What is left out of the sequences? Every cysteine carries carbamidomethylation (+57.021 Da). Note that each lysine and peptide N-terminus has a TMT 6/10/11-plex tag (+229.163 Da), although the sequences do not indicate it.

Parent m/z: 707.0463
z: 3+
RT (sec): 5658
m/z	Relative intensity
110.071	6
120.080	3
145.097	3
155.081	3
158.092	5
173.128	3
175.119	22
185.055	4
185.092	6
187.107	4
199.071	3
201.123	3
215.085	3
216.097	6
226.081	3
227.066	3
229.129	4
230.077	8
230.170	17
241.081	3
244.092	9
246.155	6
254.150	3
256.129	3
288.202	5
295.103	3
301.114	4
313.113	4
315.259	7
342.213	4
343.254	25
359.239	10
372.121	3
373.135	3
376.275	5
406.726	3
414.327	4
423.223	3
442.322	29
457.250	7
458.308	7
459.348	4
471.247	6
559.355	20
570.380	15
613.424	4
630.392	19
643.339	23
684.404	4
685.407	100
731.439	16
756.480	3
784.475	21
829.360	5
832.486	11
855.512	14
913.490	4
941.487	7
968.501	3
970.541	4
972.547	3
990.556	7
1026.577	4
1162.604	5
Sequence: RAPEEELPPLDPEEIR, probability 90%
Molecular formula: C90[13C]4H152N23[15N]O31
Error: +0.5 ppm
Backbone bonds with an ion: 6 of 15
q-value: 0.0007
From protein: Ribonucleoprotein PTB-binding 1 (RAVER1, Q8IY67)
Protein's organism: Homo sapiens
Order not fixed by the main ion series: R1-E5, L7-P8, P9-D11, P12-E14
Fragment assignments:
158.09,y1-NH3
175.12,y1
230.17,tag ion
288.20,y2
406.73,b5²⁺
471.25,b6²⁺
643.34,y5
913.49,a6
941.49,b6
968.50,y8

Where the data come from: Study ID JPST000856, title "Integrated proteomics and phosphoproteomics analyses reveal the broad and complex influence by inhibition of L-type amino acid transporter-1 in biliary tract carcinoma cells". This sample is of Homo sapiens origin. Sample details: strain: KKU-213; material: biliary tract cancer cells; extract: whole proteome. The protease used was trypsin. Data were collected on Q Exactive.